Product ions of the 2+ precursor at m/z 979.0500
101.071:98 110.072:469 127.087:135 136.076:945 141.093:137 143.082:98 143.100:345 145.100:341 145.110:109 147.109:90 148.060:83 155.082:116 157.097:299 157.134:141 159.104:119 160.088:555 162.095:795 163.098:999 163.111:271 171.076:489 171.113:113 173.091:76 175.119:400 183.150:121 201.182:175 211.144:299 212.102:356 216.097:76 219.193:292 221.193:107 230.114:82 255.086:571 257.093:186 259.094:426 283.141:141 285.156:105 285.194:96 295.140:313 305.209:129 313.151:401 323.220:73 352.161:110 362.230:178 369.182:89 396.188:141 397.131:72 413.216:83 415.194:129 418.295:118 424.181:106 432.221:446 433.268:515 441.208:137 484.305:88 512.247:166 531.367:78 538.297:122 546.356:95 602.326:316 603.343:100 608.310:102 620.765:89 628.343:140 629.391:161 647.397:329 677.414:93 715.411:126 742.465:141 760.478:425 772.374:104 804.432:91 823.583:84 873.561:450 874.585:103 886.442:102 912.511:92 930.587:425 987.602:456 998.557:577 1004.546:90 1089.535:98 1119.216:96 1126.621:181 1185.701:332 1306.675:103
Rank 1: [+304.2054]-QLTLLGGPTPNTGAALE
Confidence in the match: very strong
Mods: an iTRAQ 8-plex tag on the N-terminus
Elemental formula: C79[13C]7H145N22[15N]O28
Mass error: +1.0 ppm
Share of listed intensity explained: 19%
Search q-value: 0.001
Organism: Homo sapiens
Neutral mass: 1956.085 Da
What each peak is:
148.060  y1
772.374  y8
433.268  b1
546.356  b2
647.397  b3
760.478  b4
873.561  b5
930.587  b6
987.602  b7
1185.701  b9
629.391  b3-H2O
742.465  b4-H2O
101.071  imm. Q
305.209  cleaved tag

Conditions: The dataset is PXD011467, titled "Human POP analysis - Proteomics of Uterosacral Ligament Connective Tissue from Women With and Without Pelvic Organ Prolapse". Taxonomy: Homo sapiens. Sample conditions: material: uterosacral ligament connective tissue. Digested with trypsin. Acquisition was done on Q Exactive.